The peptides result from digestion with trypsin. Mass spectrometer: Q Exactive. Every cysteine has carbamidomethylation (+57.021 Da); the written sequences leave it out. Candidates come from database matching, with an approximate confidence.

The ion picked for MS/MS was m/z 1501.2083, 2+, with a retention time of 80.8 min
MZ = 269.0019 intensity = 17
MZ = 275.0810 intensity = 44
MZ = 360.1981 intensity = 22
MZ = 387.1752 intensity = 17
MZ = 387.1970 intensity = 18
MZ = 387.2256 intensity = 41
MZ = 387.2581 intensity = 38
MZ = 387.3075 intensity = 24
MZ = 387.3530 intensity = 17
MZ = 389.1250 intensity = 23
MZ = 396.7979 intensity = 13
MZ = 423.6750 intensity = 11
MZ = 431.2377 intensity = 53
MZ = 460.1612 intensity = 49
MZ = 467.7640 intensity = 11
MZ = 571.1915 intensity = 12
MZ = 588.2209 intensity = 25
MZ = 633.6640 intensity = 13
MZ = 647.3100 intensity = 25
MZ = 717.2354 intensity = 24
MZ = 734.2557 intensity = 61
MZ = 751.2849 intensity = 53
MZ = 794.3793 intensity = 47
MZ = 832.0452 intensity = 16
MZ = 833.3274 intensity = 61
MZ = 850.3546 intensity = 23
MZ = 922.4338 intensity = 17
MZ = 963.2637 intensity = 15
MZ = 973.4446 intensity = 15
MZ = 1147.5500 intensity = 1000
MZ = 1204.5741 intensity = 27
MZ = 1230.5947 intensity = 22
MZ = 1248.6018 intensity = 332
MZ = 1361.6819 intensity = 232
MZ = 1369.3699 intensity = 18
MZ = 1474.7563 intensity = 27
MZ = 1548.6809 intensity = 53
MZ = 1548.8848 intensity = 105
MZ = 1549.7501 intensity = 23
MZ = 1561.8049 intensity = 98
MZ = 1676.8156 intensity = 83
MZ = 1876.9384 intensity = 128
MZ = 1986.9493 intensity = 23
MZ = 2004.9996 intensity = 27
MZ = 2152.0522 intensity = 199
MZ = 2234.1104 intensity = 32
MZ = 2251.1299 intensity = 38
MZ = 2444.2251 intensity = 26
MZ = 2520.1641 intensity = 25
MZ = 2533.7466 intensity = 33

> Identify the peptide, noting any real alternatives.
* NCNAQYVFQSLDSLLTPQQFSEAANR 0.99

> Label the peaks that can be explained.
b2 275.0810
y3 360.1981
b3 389.1250
y4 431.2377
b4 460.1612
b5-NH3 571.1915
b5 588.2209
y6 647.3100
b6-NH3 734.2557
b6 751.2849
y7 794.3793
b7-NH3 833.3274
b7 850.3546
y8 922.4338
y10 1147.5500
y11-H2O 1230.5947
y11 1248.6018
y12 1361.6819
y13 1474.7563
y14 1561.8049
y15 1676.8156
y17 1876.9384
y18 2004.9996
y19 2152.0522
y20-NH3 2234.1104
y20 2251.1299

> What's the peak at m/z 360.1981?
You are looking at y3 at m/z 360.1981, which corresponds to the last 3 residues (ANR), charge 1+.

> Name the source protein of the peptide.
Nucleotidyl transferase domain-containing protein (FUT82_15020, A0A0B7GYW3, Treponema phagedenis), residues 71 to 96.

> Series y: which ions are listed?
y3, y4, y6, y7, y8, y10, y11, y12, y13, y14, y15, y17, y18, y19 and y20.

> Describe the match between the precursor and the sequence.
Calc. m/z 1501.2091, error -0.5 ppm.